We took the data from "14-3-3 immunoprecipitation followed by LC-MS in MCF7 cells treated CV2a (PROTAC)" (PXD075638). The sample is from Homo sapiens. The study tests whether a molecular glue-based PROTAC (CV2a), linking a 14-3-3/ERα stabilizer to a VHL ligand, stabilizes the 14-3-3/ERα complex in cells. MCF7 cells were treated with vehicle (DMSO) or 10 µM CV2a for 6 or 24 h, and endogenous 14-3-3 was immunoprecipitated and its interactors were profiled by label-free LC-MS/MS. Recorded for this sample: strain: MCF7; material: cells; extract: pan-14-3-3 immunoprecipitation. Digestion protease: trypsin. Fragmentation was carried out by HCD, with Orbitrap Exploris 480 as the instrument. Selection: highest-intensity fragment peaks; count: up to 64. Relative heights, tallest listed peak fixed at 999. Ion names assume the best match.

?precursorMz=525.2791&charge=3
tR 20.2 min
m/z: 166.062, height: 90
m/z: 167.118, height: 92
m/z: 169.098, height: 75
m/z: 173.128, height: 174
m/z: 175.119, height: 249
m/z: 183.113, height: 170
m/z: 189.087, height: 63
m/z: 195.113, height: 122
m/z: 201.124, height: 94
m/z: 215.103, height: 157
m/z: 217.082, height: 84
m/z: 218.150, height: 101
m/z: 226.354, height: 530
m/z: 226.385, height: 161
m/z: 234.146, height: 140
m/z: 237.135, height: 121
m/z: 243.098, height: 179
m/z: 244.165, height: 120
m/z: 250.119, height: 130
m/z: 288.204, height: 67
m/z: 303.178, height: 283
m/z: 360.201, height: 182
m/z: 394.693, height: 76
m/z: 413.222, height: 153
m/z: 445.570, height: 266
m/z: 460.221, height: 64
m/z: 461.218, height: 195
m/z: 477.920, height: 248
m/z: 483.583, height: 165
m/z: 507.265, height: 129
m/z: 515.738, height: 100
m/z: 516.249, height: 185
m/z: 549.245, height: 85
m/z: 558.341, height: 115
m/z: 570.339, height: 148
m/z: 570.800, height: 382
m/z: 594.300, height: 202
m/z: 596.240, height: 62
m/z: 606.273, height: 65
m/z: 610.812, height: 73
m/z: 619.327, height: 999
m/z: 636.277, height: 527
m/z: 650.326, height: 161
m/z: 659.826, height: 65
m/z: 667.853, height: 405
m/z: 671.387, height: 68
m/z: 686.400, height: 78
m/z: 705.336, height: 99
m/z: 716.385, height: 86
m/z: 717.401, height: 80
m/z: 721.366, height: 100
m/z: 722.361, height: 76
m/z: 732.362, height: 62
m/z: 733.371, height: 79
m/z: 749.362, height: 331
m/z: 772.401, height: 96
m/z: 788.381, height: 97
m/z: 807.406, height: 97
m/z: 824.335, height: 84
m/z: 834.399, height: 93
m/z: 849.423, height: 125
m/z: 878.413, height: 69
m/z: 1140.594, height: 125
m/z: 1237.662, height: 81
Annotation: 619.327 [y11++], 667.853 [y12++], 570.800 [y10++], 445.570 [y12+++], 175.119 [y1+], 477.920 [y13+++], 1140.594 [y10+], 558.341 [y5+], 716.385 [y13++], 733.371 [b8-H2O+], 686.400 [y6+], 610.812 [y11-NH3++], 288.204 [y2+]
Possible peptides:
1. AAPPPPGYHQNGVIR (confidence 0.99)
Mods: none
Molecular formula: C71H108N22O19
Calculated mass: 1572.8161 Da
Precursor mass error: -0.4 ppm
Share of listed intensity explained: 31%
Bonds covered: 8 of 14
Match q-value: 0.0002
Measured neutral mass: 1572.815 Da
Order not shown by the fragments: P6-H9, N11-V13